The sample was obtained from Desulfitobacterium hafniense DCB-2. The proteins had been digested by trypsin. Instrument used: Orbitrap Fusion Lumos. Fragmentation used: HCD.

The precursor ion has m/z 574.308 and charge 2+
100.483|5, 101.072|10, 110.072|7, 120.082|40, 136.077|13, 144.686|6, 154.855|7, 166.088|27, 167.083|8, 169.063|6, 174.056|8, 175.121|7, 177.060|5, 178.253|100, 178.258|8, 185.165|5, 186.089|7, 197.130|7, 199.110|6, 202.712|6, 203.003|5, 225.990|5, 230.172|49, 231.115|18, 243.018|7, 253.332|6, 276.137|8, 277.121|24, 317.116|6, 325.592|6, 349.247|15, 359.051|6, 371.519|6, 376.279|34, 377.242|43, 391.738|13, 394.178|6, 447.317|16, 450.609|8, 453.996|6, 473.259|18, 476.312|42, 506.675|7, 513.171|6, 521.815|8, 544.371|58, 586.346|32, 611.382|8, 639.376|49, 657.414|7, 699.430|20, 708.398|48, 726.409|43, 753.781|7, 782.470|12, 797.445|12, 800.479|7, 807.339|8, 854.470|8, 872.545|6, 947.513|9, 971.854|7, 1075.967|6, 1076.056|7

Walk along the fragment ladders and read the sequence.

Converting the precursor at m/z 574.308 (2+) to neutral mass gives 1146.601 Da.

From the N-terminus, the b series, with one proton (1.007) as its origin:
b1 377.242: +376.235 = F with the terminal +229.16
b2 476.312: +99.070 = V
b3 639.376: +163.064 = Y
b4 726.409: +87.033 = S
b5 797.445: +71.036 = A
b6 854.470: +57.025 = G
The whole peptide (MH+ - H2O) lies 275.13 above the last b ion, matching a mass that would fit F + Q

Putting the steps together: (+229.16)-FVYSAG{275.13}. This is not a full sequence.

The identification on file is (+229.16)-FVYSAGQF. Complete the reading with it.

275.13 = QF (calculated 275.127)
The peptide's calculated mass is 1146.591 Da.

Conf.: 0.99
Explained peaks: y1 166.088 | b1 377.242 | b2 476.312 | b3 639.376 | b4 726.409 | b5 797.445 | b6 854.470 | y2-H2O 276.137 | y2-NH3 277.121 | b4-H2O 708.398 | a1 349.247 | a3 611.382 | imm(Q) 101.072 | imm(F) 120.082 | imm(Y) 136.077 | tag ion 230.172